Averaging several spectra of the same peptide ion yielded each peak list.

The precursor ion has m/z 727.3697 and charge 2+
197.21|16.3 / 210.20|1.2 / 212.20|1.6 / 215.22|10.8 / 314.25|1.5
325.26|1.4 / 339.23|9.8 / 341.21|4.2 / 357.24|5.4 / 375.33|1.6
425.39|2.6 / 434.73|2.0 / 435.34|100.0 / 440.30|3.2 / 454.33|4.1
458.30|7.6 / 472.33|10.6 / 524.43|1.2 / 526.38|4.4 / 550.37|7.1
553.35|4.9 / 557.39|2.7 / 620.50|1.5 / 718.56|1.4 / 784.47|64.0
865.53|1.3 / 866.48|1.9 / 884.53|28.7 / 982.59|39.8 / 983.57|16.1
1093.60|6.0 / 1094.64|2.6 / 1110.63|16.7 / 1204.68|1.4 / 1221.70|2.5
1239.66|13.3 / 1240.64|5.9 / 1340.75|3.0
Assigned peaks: b2-H2O (197.21), b2 (215.22), y3 (435.34), b4-H2O (454.33), b4 (472.33), y4 (550.37), b5-H2O (553.35), y6 (784.47), y7-H2O (865.53), y7-NH3 (866.48), y8 (982.59), y8 iso1 (983.57), y9-NH3 (1093.60), y9-NH3 iso1 (1094.64), y9 (1110.63), y10-H2O (1221.70), y10 (1239.66), y10 iso1 (1240.64), y11 (1340.75)
Sequence: LTEQVVFSDPYR
Conf.: confident, 99%
Modifications: none
Chemical formula: C66H100N16O21
Cleavages seen: 7 of 11
Residues whose order the peaks leave open: F7-S8, P10-R12

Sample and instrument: The origin of the sample is Zea mays. Ion dissociation was performed by HCD. MS2 resolution: low (0.5 m/z tolerance).